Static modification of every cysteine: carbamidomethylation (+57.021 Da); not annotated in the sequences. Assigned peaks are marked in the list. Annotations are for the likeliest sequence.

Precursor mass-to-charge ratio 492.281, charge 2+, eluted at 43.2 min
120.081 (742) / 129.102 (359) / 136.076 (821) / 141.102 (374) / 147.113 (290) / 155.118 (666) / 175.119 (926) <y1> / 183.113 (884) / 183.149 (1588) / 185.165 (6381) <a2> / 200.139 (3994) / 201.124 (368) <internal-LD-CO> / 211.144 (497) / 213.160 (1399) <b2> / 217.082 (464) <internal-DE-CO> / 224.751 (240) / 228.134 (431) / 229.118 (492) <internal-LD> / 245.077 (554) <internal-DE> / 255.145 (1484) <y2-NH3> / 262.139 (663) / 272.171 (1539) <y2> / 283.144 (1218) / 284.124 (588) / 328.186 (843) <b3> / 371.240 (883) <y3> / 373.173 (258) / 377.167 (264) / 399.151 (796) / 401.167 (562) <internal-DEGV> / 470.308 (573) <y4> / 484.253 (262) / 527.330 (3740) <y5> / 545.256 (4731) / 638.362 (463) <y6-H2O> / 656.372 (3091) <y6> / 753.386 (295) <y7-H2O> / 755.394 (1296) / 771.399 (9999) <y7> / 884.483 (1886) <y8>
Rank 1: VLDEGVVPR (0.99)
PTMs: none
Cleavages seen: 8 of 8
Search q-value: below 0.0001

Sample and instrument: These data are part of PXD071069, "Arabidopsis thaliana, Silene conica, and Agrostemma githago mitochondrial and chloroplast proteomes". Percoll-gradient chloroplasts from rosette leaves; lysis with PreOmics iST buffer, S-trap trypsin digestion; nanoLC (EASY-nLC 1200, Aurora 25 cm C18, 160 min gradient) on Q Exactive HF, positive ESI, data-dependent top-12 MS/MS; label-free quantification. Conditions of this sample: organism: Arabidopsis thaliana; strain: Col-0; material: purified chloroplasts from rosette leaves; time: about 9 weeks after sowing; medium: potting mix, short day (10 h light); extract: PreOmics iST lysis, S-trap tryptic digest. Cleavage enzyme: trypsin. Peptides were fragmented with HCD and the spectra were recorded on Q Exactive HF.